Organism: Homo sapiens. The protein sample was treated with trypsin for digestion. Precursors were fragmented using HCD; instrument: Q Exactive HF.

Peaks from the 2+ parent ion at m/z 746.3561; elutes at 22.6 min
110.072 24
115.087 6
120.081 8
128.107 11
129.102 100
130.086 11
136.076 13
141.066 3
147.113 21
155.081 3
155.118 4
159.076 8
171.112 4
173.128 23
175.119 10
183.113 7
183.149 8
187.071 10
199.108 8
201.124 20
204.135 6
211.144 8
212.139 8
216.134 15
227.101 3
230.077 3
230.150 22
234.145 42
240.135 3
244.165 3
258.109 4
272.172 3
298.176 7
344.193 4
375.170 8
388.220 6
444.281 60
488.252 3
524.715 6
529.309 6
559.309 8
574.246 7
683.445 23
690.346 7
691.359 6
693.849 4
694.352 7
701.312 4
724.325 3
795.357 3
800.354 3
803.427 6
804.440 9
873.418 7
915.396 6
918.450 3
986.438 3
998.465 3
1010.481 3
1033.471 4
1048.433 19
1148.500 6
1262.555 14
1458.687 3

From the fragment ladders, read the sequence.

The precursor m/z of 746.3561 at charge 2+ translates to a neutral mass of 1490.698 Da.

y ions in order from the C-terminus, measured from water plus a proton (19.018):
y1 147.113: +128.095 = K
y2 234.145: +87.032 = S
y4 444.281: +210.136 = a gap (could be L/I + P, in either order)
y5 559.309: +115.028 = D
y6 690.346: +131.037 = M
y7 803.427: +113.081 = L/I
y8 918.450: +115.023 = D
y10 1148.500: +230.050 = a mass that would fit D + D
y11 1262.555: +114.055 = N
From the last y ion to the whole peptide (MH+): 229.15 = a gap (could be K + T, in either order)

For the b series, read from the N-terminus and start from a proton (1.007):
b2 230.150: +229.143 = a gap (could be K + T, in either order)
b3 344.193: +114.043 = N
b5 574.246: +230.053 = a mass that would fit D + D
b? 1048.433: +474.187 = residues left unassigned

Partial sequence: <229.143>N<230.053>DLMD<210.136>SK. I and L are not distinguished.

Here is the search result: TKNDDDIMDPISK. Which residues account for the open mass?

229.143 Da is TK, whose residues add up to 229.143.
230.053 Da is DD, whose residues add up to 230.054.
210.136 Da is PI, whose residues add up to 210.137.
Its calculated mass is 1490.692 Da, and the precursor gives 1490.698.

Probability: 99%
Matched peaks: 147.113 y1; 234.145 y2; 444.281 y4; 559.309 y5; 690.346 y6; 803.427 y7; 918.450 y8; 1148.500 y10; 1262.555 y11; 230.150 b2; 344.193 b3; 574.246 b5; 1048.433 b9; 524.715 b9(2+); 129.102 y1-H2O; 130.086 y1-NH3; 216.134 y2-H2O; 212.139 b2-H2O; 915.396 b8-H2O; 298.176 internal PIS